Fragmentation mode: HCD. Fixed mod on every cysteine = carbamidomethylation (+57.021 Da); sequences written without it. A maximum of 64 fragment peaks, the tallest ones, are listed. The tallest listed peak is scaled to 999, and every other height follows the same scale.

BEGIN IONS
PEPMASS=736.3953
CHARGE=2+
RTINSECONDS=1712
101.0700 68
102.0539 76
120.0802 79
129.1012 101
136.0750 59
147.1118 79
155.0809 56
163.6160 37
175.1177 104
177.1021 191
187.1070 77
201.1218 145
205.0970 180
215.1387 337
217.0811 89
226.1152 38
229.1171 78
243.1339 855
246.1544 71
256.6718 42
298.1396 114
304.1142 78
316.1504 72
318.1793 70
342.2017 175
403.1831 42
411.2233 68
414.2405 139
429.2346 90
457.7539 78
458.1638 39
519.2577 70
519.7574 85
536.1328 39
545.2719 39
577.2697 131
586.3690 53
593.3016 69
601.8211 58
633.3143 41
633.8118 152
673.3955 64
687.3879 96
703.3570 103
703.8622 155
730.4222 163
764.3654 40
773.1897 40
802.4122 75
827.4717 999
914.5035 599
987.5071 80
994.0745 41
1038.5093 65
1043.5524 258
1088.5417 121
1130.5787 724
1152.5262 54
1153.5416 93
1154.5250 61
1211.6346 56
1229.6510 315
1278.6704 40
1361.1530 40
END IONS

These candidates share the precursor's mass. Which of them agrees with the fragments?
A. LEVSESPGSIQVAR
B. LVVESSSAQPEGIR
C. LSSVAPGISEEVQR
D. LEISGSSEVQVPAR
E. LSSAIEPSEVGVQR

A

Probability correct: 90%
Interpreted peaks:
101.07 → imm Q
102.05 → imm E
155.08 → internal PG
175.12 → y1
187.11 → internal VS
201.12 → internal SI
215.14 → a2
217.08 → internal SE
229.12 → internal EV
243.13 → b2
246.15 → y2
298.14 → internal EVS-H2O
304.11 → internal SES
316.15 → internal EVS
342.20 → b3
403.18 → internal VSES
411.22 → b4-H2O
414.24 → y8++
429.23 → b4
457.75 → y9++
586.37 → y5
673.40 → y6
730.42 → y7
827.47 → y8
914.50 → y9
1043.55 → y10
1130.58 → y11
1211.63 → y12-H2O
1229.65 → y12